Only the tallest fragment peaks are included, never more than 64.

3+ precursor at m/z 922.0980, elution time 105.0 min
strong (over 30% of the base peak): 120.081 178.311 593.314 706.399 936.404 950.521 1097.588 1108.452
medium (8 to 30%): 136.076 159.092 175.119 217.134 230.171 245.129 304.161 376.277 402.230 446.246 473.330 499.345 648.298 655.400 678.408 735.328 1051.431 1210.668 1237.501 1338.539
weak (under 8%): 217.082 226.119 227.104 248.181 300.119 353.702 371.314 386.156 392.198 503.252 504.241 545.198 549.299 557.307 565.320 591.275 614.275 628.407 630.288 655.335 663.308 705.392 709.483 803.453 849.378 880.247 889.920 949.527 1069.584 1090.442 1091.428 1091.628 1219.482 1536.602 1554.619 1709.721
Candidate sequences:
  [TMT6plex]-TDFLPFFLSETEGDSNSGSAEER: confident
Modifications: a TMT 6/10/11-plex tag on the N-terminus; Calculated mass: 2763.2714 Da; Matched intensity: 67%; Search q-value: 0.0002; Neutral mass: 2763.272 Da
Labelled peaks:
120.081 immonium F
175.119 y(1)+
217.082 internal SE
217.134 internal PF-CO
230.171 intact tag
245.129 internal PF
304.161 y(2)+
392.198 internal PFF
446.246 b(2)+
504.241 y(4)+
565.320 a(3)+
591.275 y(5)+
593.314 b(3)+
630.288 y(6)-H2O+
648.298 y(6)+
678.408 a(4)+
706.399 b(4)+
735.328 y(7)+
803.453 b(5)+
849.378 y(8)+
936.404 y(9)+
950.521 b(6)+
1051.431 y(10)+
1090.442 y(11)-H2O+
1091.428 y(11)-NH3+
1097.588 b(7)+
1108.452 y(11)+
1210.668 b(8)+
1219.482 y(12)-H2O+
1237.501 y(12)+
1338.539 y(13)+
1536.602 y(15)-H2O+
1554.619 y(15)+

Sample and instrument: The sample analysed here came from Arabidopsis thaliana. The sample: strain: Col-4; material: seedlings; genotype: wild type; medium: half-strength Murashige and Skoog, 1% sucrose, agar; fraction: 5. Protease for the digest: trypsin. The instrument in this experiment was Orbitrap Fusion Lumos; ions were fragmented by HCD.